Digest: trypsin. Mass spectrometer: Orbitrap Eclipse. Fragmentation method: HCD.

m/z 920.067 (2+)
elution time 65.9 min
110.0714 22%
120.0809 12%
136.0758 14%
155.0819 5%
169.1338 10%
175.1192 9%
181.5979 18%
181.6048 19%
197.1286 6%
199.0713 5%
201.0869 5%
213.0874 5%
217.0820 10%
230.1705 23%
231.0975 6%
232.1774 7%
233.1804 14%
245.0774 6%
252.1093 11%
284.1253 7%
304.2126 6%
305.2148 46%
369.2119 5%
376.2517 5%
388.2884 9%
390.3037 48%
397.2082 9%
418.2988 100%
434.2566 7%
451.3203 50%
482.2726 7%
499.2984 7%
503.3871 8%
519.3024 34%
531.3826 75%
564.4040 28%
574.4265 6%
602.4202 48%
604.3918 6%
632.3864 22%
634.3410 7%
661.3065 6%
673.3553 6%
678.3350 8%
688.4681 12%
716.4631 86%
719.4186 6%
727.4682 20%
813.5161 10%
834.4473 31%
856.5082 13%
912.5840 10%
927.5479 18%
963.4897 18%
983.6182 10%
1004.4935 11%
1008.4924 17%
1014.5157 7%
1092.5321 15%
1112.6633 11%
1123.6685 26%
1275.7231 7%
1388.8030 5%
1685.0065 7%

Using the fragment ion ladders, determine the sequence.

For precursor m/z 920.067 and charge 2+: neutral mass 1838.119 Da.

Here is the y series, read from the C-terminus and starting from water plus a proton (19.018):
y1 451.3203: +432.3025 = K(+304.21)
y2 564.4040: +113.0837 = L/I
y3 727.4682: +163.0642 = Y
y4 856.5082: +129.0400 = E
y5 927.5479: +71.0397 = A
y7 1123.6685: +196.1206 = a gap, perhaps P + V
Intact peptide (MH+) less the final y ion: 715.46 = a gap (residues unknown)

Beginning at a proton (1.007), read the b ions from the N-terminus:
b1 418.2988: +417.2915 = L/I with the terminal +304.21
b2 531.3826: +113.0838 = L/I
b3 602.4202: +71.0376 = A
b4 716.4631: +114.0429 = N
b5 813.5161: +97.0530 = P
b6 912.5840: +99.0679 = V
b7 983.6182: +71.0342 = A
b8 1112.6633: +129.0451 = E
b9 1275.7231: +163.0598 = Y
b10 1388.8030: +113.0799 = L/I
Delta mass, final b ion to full peptide (MH+ minus water): 432.31 = K(+304.21)

matched_peptide = (tmtpro)-LLANPVAEYLK(tmtpro); calculated_mass = 1838.116 Da. Telling L from I takes more than these masses.

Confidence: 99%
Assignments:
- b1, 418.2988
- b4, 716.4631
- b2, 531.3826
- y1, 451.3203
- a1, 390.3037
- b3, 602.4202
- tag ion, 305.2148
- y2, 564.4040
- y7, 1123.6685
- y3, 727.4682
- y5, 927.5479
- imm(Y), 136.0758
- y4, 856.5082
- a4, 688.4681
- b8, 1112.6633
- internal-PV-CO, 169.1338
- b6, 912.5840
- b7, 983.6182
- b5, 813.5161
- internal-PVAE, 397.2082
- a2, 503.3871
- b9, 1275.7231
- internal-PV, 197.1286
- a3, 574.4265
- internal-PVAEYL, 673.3553
- internal-AE, 201.0869
- b10, 1388.8030